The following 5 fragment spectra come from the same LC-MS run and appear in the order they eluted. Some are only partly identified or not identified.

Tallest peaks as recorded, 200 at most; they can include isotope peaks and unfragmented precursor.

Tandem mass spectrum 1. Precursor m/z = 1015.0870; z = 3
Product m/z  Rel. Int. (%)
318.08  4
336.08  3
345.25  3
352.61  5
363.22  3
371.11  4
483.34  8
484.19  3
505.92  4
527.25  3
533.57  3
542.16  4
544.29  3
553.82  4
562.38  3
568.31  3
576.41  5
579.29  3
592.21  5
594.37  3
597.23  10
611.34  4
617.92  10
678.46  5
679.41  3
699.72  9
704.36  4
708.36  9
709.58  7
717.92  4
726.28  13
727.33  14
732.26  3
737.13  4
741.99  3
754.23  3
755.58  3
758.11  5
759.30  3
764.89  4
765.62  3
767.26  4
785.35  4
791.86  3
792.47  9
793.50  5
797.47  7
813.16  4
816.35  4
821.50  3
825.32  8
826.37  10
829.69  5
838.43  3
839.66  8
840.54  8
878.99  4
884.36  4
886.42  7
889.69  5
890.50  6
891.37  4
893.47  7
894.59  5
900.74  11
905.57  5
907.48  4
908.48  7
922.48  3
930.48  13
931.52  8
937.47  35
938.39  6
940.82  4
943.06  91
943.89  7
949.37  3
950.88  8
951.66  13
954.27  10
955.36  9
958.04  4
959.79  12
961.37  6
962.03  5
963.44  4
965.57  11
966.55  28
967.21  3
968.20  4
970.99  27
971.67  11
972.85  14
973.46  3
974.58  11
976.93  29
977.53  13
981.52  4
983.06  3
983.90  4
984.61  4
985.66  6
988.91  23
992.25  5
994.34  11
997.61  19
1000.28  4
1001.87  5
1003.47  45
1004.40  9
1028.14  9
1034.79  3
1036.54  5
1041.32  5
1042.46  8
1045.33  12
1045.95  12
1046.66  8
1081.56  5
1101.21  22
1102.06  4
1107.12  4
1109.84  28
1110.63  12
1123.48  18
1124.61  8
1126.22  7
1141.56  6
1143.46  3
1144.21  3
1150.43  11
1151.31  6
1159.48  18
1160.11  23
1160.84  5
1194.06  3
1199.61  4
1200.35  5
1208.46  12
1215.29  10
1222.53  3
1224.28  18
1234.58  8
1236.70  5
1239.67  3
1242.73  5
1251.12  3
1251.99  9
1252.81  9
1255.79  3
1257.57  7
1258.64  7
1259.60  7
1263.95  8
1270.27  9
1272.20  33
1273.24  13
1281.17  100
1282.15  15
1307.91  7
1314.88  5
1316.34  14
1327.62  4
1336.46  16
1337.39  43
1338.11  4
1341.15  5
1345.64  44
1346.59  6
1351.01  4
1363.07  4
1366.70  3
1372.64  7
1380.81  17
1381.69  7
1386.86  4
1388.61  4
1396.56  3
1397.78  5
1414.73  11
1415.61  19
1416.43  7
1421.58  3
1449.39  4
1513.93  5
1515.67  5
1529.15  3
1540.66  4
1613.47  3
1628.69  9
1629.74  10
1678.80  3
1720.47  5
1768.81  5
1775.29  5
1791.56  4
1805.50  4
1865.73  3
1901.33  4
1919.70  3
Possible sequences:
- DTHENEVESTDEEIYQ[+0.9840]SEDNHQEHK [95%]
Bond coverage: 20 of 24; Precursor neutral mass: 3042.239 Da; Order not fixed by the main ion series: T2-H3, Y15-Q16, S17-E18
Ions assigned: 597.23 [b5], 678.46 [y5], 679.41 [y5 M+1], 708.36 [y11²⁺ or b6-H2O], 726.28 [b6], 792.47 [y6], 793.50 [y6 M+1], 825.32 [b7], 907.48 [y7], 951.66 [y15²⁺], 954.27 [b8], 966.55 [b24³⁺], 976.93 [y24³⁺], 1041.32 [b9], 1045.33 [y17²⁺], 1109.84 [y18²⁺], 1123.48 [y9], 1124.61 [y9 M+1], 1159.48 [y19²⁺], 1224.28 [y20²⁺], 1234.58 [y10-H2O], 1251.99 [b21²⁺], 1257.57 [b11], 1272.20 [y21-H2O²⁺], 1281.17 [y21²⁺], 1316.34 [b22²⁺], 1345.64 [y22²⁺], 1380.81 [b23²⁺], 1415.61 [y11], 1416.43 [y11 M+1], 1515.67 [b13], 1628.69 [b14], 1629.74 [b14 M+1]

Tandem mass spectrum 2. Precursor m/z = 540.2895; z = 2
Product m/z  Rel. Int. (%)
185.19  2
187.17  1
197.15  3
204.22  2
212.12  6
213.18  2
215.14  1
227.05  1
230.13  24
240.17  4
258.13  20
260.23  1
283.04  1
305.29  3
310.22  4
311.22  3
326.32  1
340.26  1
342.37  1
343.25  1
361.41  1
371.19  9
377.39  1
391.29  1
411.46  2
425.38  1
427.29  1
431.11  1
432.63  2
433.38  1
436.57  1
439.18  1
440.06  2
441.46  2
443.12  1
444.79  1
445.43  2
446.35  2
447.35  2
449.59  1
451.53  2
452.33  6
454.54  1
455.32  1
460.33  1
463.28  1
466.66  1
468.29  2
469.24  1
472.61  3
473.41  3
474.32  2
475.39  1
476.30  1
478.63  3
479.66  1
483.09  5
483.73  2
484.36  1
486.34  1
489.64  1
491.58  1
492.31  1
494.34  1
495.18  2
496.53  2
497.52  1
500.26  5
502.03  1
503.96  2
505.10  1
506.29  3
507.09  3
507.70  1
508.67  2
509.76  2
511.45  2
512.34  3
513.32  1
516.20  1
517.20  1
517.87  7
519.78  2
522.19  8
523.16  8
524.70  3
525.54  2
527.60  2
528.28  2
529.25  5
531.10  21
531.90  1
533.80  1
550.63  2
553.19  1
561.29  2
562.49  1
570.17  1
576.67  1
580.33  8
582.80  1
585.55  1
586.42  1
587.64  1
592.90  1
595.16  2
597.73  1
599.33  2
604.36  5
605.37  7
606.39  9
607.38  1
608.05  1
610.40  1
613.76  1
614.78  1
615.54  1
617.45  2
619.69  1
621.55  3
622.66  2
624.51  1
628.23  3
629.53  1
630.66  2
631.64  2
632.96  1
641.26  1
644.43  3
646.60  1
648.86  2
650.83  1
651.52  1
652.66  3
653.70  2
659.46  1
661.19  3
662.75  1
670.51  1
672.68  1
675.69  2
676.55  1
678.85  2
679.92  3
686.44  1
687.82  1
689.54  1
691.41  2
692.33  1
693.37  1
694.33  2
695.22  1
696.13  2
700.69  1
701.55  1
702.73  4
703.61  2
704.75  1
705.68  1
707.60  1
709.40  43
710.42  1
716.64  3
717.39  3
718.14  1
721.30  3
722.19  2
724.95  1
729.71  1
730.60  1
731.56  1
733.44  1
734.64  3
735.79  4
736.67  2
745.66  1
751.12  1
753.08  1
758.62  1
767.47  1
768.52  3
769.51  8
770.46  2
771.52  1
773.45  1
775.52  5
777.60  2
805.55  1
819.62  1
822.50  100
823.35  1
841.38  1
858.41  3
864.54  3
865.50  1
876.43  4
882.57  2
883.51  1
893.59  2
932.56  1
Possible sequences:
- [+57.0215]-SLIEQFTGK [65%]
Precursor neutral mass: 1078.564 Da
Ions assigned: 204.22 [y2], 230.13 [a2], 240.17 [b2-H2O], 258.13 [b2], 305.29 [y3], 371.19 [b3], 452.33 [y4], 500.26 [b4], 531.10 [p-H2O²⁺], 580.33 [y5], 691.41 [y6-H2O], 692.33 [y6-H2O M+1], 709.40 [y6], 710.42 [y6 M+1], 775.52 [b6], 822.50 [y7], 823.35 [y7 M+1], 858.41 [b7-H2O], 876.43 [b7]

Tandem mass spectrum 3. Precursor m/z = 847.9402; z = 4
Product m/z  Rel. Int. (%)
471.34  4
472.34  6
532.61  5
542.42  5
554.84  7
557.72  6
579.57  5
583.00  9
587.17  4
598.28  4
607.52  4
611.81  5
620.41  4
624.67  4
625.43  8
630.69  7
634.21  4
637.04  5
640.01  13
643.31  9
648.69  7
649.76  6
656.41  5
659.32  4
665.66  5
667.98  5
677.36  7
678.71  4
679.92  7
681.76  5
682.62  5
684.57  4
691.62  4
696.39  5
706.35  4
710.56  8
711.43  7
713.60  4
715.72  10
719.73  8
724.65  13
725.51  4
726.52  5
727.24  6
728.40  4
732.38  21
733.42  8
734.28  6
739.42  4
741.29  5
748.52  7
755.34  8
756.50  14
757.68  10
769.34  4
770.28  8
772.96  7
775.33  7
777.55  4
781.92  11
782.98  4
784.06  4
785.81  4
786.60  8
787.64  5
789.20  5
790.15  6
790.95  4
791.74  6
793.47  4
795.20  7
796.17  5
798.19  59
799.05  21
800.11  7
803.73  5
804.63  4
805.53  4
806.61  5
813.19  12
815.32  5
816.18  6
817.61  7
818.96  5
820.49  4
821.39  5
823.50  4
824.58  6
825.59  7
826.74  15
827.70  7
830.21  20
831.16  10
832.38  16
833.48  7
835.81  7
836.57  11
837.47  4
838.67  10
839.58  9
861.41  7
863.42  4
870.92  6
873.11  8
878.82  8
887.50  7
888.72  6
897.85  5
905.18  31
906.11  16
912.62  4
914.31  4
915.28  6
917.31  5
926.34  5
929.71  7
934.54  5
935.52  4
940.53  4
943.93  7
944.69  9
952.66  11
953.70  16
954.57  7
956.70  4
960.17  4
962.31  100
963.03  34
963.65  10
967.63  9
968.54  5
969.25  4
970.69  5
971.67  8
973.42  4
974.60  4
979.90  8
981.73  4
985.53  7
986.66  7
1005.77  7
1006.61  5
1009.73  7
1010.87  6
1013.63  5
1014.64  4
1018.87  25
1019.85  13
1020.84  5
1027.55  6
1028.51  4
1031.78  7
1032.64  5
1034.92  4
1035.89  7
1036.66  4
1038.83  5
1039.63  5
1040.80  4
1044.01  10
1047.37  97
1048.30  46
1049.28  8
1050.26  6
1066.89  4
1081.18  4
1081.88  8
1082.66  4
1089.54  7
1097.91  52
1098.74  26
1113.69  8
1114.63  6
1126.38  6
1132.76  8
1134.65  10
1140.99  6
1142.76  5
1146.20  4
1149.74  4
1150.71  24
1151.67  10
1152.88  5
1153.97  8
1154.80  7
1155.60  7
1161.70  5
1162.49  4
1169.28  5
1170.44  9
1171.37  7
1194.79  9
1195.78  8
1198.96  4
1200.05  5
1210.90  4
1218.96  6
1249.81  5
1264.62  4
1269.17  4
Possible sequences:
- IKTAGPSTPVEITGIN[+0.9840]DVPQAGDRFVVFSDEK [35%]
- IKTAGPSTPVEITGINDVPQ[+0.9840]AGDRFVVFSDEK [35%]
- IKTAGPSTPVEITGINDVPQAGDRFVVFSDEK isolated at M+1 [10%]
Precursor neutral mass: 3387.732 Da
Ions assigned for the first candidate: 471.34 [b5], 724.65 [y6 or b15-H2O²⁺], 756.50 [b8], 798.19 [y14²⁺], 823.50 [y7], 836.57 [b9-NH3], 837.47 [b9-NH3 M+1], 878.82 [y24³⁺], 905.18 [y16²⁺], 952.66 [b10], 962.31 [y17²⁺], 1047.37 [y19²⁺], 1097.91 [y20²⁺], 1194.79 [b12], 1195.78 [b12 M+1]

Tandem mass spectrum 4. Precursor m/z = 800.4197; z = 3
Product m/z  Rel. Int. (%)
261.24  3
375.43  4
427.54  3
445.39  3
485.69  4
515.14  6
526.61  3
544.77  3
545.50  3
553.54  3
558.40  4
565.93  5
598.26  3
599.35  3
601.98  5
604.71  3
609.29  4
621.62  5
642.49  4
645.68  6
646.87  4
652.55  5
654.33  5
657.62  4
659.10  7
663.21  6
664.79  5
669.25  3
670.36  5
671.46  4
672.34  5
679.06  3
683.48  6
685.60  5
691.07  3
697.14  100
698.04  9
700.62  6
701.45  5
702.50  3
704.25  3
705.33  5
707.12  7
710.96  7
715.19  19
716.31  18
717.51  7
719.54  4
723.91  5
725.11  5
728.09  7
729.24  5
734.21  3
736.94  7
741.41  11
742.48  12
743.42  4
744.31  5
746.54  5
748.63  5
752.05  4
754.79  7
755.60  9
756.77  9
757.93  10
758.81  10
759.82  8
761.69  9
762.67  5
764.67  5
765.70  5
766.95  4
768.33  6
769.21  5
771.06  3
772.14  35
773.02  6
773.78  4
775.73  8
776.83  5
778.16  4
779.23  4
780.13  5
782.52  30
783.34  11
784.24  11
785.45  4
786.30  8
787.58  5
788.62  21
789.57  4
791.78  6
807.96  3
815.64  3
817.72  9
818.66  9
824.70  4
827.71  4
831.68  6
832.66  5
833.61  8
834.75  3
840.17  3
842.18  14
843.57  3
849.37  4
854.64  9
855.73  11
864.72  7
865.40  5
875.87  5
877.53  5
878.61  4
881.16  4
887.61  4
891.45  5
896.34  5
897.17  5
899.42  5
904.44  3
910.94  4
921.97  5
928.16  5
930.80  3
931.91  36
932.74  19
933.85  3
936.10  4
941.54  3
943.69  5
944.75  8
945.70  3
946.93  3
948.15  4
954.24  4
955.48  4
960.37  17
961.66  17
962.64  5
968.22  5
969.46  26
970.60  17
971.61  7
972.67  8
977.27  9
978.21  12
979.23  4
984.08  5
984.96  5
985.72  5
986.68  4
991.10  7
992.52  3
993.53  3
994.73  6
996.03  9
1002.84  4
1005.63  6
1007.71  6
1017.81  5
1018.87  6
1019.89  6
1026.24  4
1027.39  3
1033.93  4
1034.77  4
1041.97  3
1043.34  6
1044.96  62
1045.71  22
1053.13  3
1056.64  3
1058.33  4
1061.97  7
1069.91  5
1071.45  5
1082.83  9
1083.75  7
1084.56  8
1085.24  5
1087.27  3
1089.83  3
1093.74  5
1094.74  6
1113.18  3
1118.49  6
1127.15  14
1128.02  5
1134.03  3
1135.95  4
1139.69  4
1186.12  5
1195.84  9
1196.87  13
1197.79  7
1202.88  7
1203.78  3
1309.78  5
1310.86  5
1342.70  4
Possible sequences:
- [+57.0215]-MELQLAIDLLNKEDAAELANK [60%]
Precursor neutral mass: 2398.237 Da
Ions assigned: 261.24 [y2], 672.34 [b5], 715.19 [y13²⁺], 772.14 [y14²⁺], 960.37 [y9], 969.46 [b17-NH3²⁺ or b17-H2O²⁺], 978.21 [b17²⁺], 1084.56 [b9], 1127.15 [b20²⁺]

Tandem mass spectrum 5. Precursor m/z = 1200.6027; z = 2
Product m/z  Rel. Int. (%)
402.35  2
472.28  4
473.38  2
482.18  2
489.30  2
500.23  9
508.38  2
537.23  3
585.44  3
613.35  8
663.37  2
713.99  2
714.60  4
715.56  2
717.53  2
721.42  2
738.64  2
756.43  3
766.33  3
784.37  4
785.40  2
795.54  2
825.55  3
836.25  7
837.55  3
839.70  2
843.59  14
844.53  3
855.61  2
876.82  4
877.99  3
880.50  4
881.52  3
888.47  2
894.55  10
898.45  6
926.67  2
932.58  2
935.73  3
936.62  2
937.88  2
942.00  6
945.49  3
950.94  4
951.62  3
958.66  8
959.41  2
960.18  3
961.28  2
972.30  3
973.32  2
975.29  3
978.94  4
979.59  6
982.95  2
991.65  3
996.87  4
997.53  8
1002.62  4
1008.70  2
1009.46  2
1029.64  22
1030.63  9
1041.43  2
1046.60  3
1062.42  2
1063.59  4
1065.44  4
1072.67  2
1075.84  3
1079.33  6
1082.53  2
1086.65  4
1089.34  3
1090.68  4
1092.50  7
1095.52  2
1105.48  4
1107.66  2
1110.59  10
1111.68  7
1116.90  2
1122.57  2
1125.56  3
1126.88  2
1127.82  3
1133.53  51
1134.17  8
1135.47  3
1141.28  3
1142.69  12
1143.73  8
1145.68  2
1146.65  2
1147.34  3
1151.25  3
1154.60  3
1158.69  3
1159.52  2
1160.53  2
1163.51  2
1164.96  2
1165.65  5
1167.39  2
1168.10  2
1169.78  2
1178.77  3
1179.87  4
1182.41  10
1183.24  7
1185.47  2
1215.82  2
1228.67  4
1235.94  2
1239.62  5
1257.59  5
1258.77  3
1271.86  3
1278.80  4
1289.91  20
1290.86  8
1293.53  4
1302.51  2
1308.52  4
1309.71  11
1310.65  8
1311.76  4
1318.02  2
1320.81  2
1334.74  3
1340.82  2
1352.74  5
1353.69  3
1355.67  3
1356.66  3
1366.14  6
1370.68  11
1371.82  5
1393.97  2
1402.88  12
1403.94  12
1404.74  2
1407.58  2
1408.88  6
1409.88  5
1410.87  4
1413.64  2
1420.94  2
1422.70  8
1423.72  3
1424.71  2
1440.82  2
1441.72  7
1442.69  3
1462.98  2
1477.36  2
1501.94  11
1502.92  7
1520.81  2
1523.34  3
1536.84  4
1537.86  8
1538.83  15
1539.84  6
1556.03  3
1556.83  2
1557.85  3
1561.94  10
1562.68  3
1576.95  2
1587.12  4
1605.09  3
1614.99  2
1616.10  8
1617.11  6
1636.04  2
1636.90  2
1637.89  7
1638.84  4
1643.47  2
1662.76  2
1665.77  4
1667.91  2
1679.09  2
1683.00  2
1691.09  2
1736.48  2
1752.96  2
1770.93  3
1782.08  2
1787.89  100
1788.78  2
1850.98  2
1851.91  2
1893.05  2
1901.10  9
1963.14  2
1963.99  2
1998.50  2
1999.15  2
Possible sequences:
- ELC[+57.0215]DEHNVLFIADEIQAGLGR isolated at M+1 [90%]
Bond coverage: 11 of 20; Precursor neutral mass: 2399.191 Da (M+1 peak); Order not fixed by the main ion series: E1-E5, I15-A17, G18-R21
Ions assigned: 402.35 [y4], 500.23 [b4-H2O], 714.60 [y7], 715.56 [y7 M+1], 756.43 [a6], 766.33 [b6-H2O], 784.37 [b6], 785.40 [b6 M+1], 825.55 [y8-H2O], 843.59 [y8], 844.53 [y8 M+1], 880.50 [b7-H2O], 898.45 [b7], 958.66 [y9], 979.59 [b8-H2O], 997.53 [b8], 1029.64 [y10], 1030.63 [y10 M+1], 1092.50 [b9-H2O], 1110.59 [b9], 1111.68 [b9 M+1], 1142.69 [y11], 1143.73 [y11 M+1], 1239.62 [b10-H2O], 1257.59 [b10], 1258.77 [b10 M+1], 1271.86 [y12-H2O], 1289.91 [y12], 1290.86 [y12 M+1], 1352.74 [b11-H2O], 1370.68 [b11], 1371.82 [b11 M+1], 1402.88 [y13], 1403.94 [y13 M+1], 1441.72 [b12], 1442.69 [b12 M+1], 1501.94 [y14], 1502.92 [y14 M+1], 1538.83 [b13-H2O], 1616.10 [y15], 1617.11 [y15 M+1], 1667.91 [b14-H2O], 1752.96 [y16]

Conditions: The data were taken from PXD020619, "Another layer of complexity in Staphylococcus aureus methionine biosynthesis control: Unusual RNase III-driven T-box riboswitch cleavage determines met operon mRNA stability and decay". Sample organism: Staphylococcus aureus subsp. aureus str. Newman. Experimental condition: strain: Newman; material: cells; medium: chemically defined medium without methionine; treatment: methionine addition after methionine deprivation; dose: 10 mM methionine; time: 60 min after methionine addition; method: Orbitrap Elite, label-free. The sample was digested using trypsin. Which fragmentation method? CID. Expect fragment mass errors of up to 0.5 m/z.